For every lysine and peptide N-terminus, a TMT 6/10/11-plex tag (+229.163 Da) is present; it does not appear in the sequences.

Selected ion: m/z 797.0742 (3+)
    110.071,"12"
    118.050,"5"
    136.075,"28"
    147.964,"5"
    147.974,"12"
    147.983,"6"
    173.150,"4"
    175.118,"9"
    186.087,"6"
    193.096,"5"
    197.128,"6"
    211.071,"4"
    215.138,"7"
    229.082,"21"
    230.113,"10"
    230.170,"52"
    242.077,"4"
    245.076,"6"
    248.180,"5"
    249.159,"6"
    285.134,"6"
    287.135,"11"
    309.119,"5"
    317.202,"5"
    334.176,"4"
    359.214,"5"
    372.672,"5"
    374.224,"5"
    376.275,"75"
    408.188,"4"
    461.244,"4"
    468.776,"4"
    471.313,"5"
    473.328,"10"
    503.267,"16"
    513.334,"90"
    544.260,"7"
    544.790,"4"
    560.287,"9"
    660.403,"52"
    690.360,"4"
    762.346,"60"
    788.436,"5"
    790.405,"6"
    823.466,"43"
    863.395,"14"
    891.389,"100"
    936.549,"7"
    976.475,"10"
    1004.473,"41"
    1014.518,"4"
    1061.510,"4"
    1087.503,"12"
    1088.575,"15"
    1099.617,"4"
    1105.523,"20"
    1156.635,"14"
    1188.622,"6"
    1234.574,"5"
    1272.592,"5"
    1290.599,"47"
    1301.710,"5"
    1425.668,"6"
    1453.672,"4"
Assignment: SGEGSDELTQGYIYFHK, probability 0.99
Modified residues: only the fixed ones
Calculated mass: 2388.2003 Da
Error: +0.2 ppm
Bonds covered: 15 of 16
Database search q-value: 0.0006
Taxon: Canis lupus
Assignments:
* 110.071 = immonium H
* 136.075 = immonium Y
* 186.087 = internal-QG
* 197.128 = internal-LT-18
* 215.138 = internal-LT
* 230.113 = internal-TQ
* 230.170 = whole tag
* 245.076 = internal-DE
* 285.134 = internal-FH
* 287.135 = internal-TQG
* 317.202 = b1
* 334.176 = internal-GYI
* 374.224 = b2
* 376.275 = y1
* 468.776 = y5^2
* 503.267 = b3
* 513.334 = y2
* 560.287 = b4
* 660.403 = y3
* 762.346 = b6
* 823.466 = y4
* 863.395 = a7
* 891.389 = b7
* 936.549 = y5
* 976.475 = a8
* 1004.473 = b8
* 1087.503 = b9-18
* 1099.617 = y6
* 1105.523 = b9
* 1156.635 = y7
* 1272.592 = b11-18
* 1290.599 = b11
* 1425.668 = a12
* 1453.672 = b12

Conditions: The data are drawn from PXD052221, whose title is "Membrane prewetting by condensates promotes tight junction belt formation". Organism: Canis lupus familiaris. Sample conditions: strain: MDCK-II. Proteins were proteolysed with trypsin. The mass spectrometer used for acquisition was Orbitrap Fusion Lumos.